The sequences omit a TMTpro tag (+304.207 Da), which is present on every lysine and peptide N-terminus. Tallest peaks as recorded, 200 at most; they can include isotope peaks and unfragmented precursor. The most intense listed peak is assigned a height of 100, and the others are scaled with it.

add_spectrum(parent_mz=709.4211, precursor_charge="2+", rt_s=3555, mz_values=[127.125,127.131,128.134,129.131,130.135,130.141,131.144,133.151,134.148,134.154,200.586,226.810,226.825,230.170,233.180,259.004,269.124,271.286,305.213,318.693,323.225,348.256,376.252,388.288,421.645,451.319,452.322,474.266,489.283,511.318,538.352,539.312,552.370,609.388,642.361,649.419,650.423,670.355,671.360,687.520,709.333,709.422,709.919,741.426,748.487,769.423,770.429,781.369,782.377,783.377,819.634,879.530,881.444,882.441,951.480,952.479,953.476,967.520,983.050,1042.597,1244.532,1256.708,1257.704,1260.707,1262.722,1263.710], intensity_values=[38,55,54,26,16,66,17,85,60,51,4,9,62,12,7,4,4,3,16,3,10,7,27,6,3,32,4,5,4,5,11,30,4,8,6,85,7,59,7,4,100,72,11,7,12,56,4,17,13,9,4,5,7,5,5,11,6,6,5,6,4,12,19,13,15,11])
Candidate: AYMVPTK 0.99
Mods: only the fixed ones | Elemental formula: C53[13C]14H110N10[15N]4O16S | Monoisotopic mass: 1416.8296 Da | Explained intensity: 69% | Cleavages seen: 6 of 6
Labelled peaks: y3 (649.419), reporter (133.151), prec++ (709.422), reporter (130.141), reporter (134.148), b3 (670.355), b4 (769.423), reporter (127.131), reporter (128.134), reporter (134.154), reporter (127.125), y1 (451.319), b2 (539.312), b1 (376.252), reporter (129.131), reporter (131.144), reporter (130.135), intact tag (305.213), y4 (748.487), prec++ M+1 (709.919), a4 (741.426), a1 (348.256), y3 M+1 (650.423), b3 M+1 (671.360), b6 (967.520), a3 (642.361), y6 (1042.597), y5 (879.530), a2 (511.318), y1 M+1 (452.322), y2 (552.370), b4 M+1 (770.429)

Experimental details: Digestion enzyme: trypsin. The measurements were made on Orbitrap Fusion Lumos.